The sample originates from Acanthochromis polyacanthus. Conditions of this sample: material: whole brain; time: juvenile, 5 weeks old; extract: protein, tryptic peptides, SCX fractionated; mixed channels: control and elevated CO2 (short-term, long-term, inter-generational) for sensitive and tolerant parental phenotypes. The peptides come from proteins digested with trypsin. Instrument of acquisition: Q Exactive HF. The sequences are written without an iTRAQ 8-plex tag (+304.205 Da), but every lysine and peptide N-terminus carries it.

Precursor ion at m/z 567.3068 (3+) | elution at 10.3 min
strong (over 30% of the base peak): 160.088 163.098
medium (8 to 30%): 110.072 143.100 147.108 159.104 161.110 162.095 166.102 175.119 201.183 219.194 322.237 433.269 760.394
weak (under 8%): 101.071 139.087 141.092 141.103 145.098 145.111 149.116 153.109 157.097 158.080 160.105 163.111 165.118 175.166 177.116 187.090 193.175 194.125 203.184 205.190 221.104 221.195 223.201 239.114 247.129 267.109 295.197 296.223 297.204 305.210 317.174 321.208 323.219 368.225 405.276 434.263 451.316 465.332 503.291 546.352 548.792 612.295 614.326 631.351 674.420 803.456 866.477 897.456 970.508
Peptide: QIQEHEQGSALR
Confidence in the match: confident, 99%
Calculated mass: 1698.8956 Da
Error: +1.7 ppm
Backbone bonds with an ion: 8 of 11
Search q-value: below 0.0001
Residues the ladder does not order: G8-L11
Fragment matches: 110.07 = H immonium | 433.27 = b1 | 175.12 = y1 | 760.39 = y7 | 631.35 = y6 | 101.07 = Q immonium | 503.29 = y5 | 546.35 = b2 | 803.46 = b4 | 674.42 = b3 | 897.46 = y8 | 614.33 = y6-NH3 | 405.28 = a1